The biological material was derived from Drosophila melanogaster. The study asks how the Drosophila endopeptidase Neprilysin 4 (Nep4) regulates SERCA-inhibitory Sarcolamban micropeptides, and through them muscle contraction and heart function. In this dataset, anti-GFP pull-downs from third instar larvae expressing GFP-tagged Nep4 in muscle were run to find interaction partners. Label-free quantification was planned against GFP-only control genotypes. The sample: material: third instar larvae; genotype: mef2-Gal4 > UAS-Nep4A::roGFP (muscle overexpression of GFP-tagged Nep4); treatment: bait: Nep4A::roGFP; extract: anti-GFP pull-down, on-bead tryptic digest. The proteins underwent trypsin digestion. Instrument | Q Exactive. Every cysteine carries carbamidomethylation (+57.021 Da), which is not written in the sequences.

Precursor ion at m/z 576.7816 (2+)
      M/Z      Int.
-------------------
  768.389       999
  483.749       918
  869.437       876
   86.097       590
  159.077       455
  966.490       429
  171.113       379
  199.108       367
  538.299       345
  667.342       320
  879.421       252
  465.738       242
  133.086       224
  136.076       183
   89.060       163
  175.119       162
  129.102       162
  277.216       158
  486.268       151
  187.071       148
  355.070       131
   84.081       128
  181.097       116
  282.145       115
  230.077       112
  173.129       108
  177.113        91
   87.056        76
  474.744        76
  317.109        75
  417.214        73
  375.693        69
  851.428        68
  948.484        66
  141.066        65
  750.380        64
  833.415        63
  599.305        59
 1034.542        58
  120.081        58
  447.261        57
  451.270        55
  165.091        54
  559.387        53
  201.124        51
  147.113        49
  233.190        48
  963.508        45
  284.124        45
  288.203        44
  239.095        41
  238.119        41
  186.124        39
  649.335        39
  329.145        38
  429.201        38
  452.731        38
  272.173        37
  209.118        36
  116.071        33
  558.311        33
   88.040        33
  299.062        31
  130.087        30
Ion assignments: 86.097 is imm(L/I) | 88.040 is a1 | 136.076 is imm(Y) | 159.077 is a2 | 171.113 is PT-CO internal | 175.119 is y1 | 181.097 is PT-H2O internal | 187.071 is b2 | 199.108 is PT internal | 284.124 is b3 | 288.203 is y2 | 375.693 is y6-H2O++ | 429.201 is PTTE internal | 451.270 is y3 | 474.744 is y8-H2O++ | 483.749 is y8++ | 538.299 is y4 | 649.335 is y5-H2O | 667.342 is y5 | 750.380 is y6-H2O | 768.389 is y6 | 851.428 is y7-H2O | 869.437 is y7 | 948.484 is y8-H2O | 966.490 is y8
Putative IDs: {"DAPTTESYLR": "99%"}
PTMs: none
Formula: C49H77N13O19
Cleavages seen: 8 of 9